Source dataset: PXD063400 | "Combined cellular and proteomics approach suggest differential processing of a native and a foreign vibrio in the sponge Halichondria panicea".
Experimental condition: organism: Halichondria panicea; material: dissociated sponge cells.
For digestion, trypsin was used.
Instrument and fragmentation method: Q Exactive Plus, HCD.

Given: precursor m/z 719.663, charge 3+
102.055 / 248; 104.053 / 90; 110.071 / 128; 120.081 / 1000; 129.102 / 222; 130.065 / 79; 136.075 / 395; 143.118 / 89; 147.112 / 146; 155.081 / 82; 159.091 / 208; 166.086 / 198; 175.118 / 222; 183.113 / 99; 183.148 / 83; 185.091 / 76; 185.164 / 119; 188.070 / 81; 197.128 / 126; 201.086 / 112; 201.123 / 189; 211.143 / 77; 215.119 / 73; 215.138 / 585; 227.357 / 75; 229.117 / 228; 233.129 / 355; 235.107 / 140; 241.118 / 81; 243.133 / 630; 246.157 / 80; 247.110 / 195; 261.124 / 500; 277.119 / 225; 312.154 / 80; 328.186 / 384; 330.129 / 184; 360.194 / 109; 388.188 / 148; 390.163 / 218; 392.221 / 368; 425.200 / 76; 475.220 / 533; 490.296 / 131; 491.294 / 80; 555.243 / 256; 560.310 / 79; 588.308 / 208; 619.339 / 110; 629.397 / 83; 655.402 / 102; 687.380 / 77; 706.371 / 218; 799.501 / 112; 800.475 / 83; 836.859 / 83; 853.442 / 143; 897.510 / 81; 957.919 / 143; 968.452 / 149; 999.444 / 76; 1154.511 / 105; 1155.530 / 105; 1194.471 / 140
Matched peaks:
175.118 → y(1) +R
490.296 → y(4) +TLT
619.339 → y(5) +E
706.371 → y(6) +S
853.442 → y(7) +F
836.859 → y(14) 2+
957.919 → y(16) 2+ +IE
243.133 → b(2) +IE
215.138 → a(2)
102.055 → Imm-E
120.081 → Imm-F
Leading candidate: IEIESFFDGEDFSETLTR with a sodium ion in place of a proton (+21.982 Da) (unlocalised) 0.90